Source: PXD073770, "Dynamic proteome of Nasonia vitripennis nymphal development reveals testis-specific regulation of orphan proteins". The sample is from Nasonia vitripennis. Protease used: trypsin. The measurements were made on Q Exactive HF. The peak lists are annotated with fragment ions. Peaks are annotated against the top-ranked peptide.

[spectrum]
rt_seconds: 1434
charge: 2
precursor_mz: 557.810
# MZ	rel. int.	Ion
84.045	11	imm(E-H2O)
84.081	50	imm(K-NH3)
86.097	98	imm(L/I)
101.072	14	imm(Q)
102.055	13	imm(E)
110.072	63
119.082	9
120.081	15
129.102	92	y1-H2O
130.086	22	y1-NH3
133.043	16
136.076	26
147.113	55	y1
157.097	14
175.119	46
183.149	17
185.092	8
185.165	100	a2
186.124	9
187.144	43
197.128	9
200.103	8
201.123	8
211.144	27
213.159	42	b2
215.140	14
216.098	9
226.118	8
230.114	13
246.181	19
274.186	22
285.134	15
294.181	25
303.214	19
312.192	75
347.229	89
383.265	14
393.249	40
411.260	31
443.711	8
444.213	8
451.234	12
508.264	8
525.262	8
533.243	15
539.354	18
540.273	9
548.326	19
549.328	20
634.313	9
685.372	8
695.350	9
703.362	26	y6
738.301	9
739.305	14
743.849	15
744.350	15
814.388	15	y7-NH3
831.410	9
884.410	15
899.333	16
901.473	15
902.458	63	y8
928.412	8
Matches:
* VIAQGQIEEK	90%
Mods: none | Molecular formula: C48H83N13O17 | Theoretical neutral mass: 1113.6030 Da | Matched intensity: 38% | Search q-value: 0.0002